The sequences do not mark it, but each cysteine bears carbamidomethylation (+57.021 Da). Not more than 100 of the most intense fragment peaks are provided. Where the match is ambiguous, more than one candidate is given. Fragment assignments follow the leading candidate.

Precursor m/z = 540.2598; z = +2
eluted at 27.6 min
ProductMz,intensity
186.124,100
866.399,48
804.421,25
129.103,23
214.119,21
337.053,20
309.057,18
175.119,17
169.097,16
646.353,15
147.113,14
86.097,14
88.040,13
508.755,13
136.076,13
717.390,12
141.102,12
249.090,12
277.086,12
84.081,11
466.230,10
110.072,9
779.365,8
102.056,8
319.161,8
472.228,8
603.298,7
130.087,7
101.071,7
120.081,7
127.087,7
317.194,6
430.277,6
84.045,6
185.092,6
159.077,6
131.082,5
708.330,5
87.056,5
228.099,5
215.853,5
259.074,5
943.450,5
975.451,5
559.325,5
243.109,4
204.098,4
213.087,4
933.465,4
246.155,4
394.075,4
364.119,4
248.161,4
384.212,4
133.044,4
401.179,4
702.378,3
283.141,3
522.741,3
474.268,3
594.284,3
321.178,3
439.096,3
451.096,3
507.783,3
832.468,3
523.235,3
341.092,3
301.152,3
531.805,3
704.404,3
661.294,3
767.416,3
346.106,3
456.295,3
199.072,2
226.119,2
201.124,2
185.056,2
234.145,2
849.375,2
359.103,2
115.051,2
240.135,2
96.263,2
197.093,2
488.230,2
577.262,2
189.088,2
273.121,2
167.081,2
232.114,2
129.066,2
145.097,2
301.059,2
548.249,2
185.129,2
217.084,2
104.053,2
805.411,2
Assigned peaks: [(147.113, "y1"), (319.161, "y3"), (466.230, "y4"), (594.284, "y5"), (708.330, "y6"), (779.365, "y7"), (866.399, "y8"), (214.119, "b2"), (301.152, "b3"), (129.103, "y1-H2O"), (130.087, "y1-NH3"), (577.262, "y5-NH3"), (849.375, "y8-NH3"), (197.093, "b2-NH3"), (283.141, "b3-H2O"), (87.056, "a1"), (186.124, "a2"), (273.121, "int SAN"), (401.179, "int SANQ"), (84.045, "imm(Q-NH3)"), (84.081, "imm(K-NH3)"), (88.040, "imm(D)"), (101.071, "imm(Q)"), (120.081, "imm(F)")]
Candidate peptides: {"NVSANQFGDK": "secure, 99%"}
Monoisotopic mass: 1078.5043 Da
Intensity explained: 42%
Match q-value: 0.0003
Measured neutral mass: 1078.505 Da

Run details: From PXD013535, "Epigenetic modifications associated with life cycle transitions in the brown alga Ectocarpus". Taxon: Ectocarpus siliculosus. Sample conditions: strain: Ec32; material: histones from isolated nuclei; extract: acid-extracted histones, SDS-PAGE gel band, protease digest. Digestion was done with trypsin. Measured on Q Exactive HF-X (HCD).